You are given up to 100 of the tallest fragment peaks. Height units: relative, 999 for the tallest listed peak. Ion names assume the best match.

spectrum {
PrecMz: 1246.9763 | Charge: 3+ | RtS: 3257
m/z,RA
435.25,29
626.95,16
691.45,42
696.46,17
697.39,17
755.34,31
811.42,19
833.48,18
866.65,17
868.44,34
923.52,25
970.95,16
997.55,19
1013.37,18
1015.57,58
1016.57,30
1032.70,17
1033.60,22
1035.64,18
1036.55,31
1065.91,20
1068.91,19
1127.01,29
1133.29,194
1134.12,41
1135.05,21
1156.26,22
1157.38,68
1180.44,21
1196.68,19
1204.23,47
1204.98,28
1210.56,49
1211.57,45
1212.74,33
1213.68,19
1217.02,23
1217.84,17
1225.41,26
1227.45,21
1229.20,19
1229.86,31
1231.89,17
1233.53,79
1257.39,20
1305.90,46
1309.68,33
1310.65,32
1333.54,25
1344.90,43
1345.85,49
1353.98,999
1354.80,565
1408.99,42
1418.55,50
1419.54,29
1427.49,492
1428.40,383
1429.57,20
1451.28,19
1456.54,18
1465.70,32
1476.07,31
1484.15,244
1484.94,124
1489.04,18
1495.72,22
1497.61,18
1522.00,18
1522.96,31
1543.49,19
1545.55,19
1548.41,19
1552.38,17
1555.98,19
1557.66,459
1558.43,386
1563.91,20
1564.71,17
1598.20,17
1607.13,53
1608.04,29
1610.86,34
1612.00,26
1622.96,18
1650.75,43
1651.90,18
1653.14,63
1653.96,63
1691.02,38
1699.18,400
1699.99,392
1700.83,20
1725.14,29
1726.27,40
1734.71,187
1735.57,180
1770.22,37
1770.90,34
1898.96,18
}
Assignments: y3 435.25 | y7 923.52 | y9 1210.56 | y10 1309.68 | y12 1495.72 | y24²⁺ 1353.98 | y25²⁺ 1427.49 | y26²⁺ 1484.15 | y27²⁺ 1557.66 | y28²⁺ 1607.13 | y30²⁺ 1699.18 | y30³⁺ 1133.29 | y32²⁺ 1770.22 | b10 1033.60 | b31²⁺ 1653.14 | b8-H2O 755.34 | b9-H2O 868.44 | b10-H2O 1015.57 | y31²⁺ or b32²⁺ 1734.71 | b10-H2O 13C 1016.57 | y9 13C 1211.57 | y10 13C 1310.65
Possible identities: {"TVAAPSVFIFPPSDEQLKSGTASVVC(pam)LLNNFYPR": "75%", "anything else": "25%"}
Neutral mass: 3737.907 Da

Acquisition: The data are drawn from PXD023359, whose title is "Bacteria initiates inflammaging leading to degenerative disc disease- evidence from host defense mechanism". Organism: Homo sapiens. Sample details: clinical group: herniated disc. The sample was digested using trypsin. Instrument: LTQ Orbitrap Velos (fragmentation by CID). Fragment tolerance: 0.5 m/z.